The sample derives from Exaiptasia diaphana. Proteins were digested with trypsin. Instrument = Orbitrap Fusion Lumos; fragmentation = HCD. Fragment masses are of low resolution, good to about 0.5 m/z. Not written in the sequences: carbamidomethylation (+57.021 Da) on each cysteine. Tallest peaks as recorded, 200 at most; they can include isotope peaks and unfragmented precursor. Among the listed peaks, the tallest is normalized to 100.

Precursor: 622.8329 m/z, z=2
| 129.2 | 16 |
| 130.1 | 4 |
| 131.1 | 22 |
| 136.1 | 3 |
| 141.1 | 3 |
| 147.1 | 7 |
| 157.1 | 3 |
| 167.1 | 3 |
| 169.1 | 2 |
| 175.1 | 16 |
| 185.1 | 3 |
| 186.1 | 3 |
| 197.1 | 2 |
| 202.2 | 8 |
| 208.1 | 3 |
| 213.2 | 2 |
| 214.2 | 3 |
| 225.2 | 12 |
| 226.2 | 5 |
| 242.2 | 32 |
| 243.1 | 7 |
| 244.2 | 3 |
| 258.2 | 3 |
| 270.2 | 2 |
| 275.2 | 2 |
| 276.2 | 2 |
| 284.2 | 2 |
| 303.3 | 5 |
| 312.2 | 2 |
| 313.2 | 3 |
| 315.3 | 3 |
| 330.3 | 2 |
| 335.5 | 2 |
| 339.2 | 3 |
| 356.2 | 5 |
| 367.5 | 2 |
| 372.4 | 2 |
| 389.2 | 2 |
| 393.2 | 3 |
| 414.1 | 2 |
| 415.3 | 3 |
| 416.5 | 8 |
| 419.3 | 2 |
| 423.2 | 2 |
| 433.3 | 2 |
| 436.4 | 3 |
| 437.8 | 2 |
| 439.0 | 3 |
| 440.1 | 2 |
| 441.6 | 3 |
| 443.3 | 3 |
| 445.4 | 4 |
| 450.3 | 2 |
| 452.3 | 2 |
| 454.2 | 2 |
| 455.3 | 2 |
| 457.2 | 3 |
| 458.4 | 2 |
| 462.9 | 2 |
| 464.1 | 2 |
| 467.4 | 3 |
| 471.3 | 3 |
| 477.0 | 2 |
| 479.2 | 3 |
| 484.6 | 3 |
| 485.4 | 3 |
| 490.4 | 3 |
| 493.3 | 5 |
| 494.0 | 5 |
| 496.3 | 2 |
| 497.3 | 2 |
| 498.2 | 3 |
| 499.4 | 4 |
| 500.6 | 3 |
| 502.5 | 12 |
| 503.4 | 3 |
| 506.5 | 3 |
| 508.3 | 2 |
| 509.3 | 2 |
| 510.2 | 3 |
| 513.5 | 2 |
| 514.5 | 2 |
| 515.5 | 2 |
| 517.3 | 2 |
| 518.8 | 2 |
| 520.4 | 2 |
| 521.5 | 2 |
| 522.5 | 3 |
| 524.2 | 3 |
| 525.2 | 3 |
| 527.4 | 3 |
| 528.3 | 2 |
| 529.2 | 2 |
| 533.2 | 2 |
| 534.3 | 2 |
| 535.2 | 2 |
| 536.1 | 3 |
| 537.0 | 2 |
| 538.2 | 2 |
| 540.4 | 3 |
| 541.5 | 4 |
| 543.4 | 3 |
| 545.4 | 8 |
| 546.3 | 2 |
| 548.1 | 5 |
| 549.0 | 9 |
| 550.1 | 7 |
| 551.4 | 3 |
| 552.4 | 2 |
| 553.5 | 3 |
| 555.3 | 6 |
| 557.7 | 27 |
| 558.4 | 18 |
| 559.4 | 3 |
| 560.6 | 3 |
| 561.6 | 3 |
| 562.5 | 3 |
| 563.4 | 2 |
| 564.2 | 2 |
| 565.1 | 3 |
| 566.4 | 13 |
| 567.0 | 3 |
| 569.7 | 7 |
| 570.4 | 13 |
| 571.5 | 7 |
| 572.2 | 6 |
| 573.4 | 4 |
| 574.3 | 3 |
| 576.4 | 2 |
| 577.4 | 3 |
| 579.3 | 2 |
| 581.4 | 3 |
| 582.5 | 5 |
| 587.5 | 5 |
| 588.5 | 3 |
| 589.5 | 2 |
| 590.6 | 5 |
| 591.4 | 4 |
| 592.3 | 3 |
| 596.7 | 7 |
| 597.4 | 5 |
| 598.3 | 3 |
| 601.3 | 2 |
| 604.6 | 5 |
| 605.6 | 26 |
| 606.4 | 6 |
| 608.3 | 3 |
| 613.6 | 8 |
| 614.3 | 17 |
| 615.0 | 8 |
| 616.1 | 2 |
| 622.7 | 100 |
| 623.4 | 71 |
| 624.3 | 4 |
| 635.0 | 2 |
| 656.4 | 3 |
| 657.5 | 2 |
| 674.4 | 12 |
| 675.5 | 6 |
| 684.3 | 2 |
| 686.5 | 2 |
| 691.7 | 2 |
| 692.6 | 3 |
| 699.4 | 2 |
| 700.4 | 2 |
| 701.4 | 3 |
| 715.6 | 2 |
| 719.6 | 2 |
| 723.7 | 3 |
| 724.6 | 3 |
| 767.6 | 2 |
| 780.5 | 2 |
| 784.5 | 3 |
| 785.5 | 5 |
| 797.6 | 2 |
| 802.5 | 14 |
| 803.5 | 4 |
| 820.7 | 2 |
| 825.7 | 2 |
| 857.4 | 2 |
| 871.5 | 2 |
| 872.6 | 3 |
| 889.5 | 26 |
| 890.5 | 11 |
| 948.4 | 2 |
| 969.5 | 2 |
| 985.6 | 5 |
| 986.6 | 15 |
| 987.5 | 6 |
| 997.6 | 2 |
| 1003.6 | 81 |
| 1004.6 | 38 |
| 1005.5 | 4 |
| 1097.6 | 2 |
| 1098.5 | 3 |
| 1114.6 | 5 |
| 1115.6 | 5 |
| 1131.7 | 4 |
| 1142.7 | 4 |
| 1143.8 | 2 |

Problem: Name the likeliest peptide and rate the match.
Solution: LQNSQEELKR 99%

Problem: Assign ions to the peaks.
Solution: 175.1 y1, 214.2 a2, 225.2 b2-17, 242.2 b2, 303.3 y2, 339.2 b3-17, 356.2 b3, 415.3 a4, 416.5 y3, 443.3 b4, 502.5 y8^2+, 545.4 y4, 546.3 y4 iso1, 566.4 y9^2+, 656.4 y5-18, 674.4 y5, 675.5 y5 iso1, 802.5 y6, 803.5 y6 iso1, 871.5 y7-18, 889.5 y7, 890.5 y7 iso1, 986.6 y8-17, 987.5 y8-17 iso1, 1003.6 y8, 1004.6 y8 iso1, 1131.7 y9

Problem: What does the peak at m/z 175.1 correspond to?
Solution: m/z 175.1 is labelled y1, which refers to the last residue (R), charge 1+.

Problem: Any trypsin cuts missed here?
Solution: Missed sites: 1, after K9.